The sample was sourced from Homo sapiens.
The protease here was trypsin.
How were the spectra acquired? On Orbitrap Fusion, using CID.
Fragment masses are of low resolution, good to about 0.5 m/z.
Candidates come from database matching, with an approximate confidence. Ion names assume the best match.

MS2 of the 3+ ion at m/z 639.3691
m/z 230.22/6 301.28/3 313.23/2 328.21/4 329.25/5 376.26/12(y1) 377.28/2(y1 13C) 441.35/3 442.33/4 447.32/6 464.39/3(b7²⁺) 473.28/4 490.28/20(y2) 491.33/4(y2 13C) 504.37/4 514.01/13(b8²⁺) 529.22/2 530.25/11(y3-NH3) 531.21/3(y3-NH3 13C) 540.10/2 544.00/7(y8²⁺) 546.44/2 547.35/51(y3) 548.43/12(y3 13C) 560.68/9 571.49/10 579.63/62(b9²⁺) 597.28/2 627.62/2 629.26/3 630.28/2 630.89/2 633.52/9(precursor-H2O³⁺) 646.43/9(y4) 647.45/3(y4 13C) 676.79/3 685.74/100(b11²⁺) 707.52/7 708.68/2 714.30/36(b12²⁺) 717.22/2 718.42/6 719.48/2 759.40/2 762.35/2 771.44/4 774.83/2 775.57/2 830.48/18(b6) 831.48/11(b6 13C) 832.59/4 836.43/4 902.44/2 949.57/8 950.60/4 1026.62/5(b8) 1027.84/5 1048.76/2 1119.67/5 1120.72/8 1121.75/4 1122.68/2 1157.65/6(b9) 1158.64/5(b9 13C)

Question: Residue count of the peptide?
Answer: Its length is 14 residues.

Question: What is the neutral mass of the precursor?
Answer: In daltons, 1915.085, from (m/z − 1.00728) × 3.

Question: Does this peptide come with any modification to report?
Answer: The answer is yes: a TMT 6/10/11-plex tag on the N-terminus and a TMT 6/10/11-plex tag on K14.

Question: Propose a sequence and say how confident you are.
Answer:
- [TMT6plex]-GSVEDIPVMLVGNK[TMT6plex] | very high, 99%

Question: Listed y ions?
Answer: y1, y2, y3, y4 and y8.

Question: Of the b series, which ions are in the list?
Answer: b6, b7, b8, b9, b11 and b12.

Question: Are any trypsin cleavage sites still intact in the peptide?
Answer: It has none.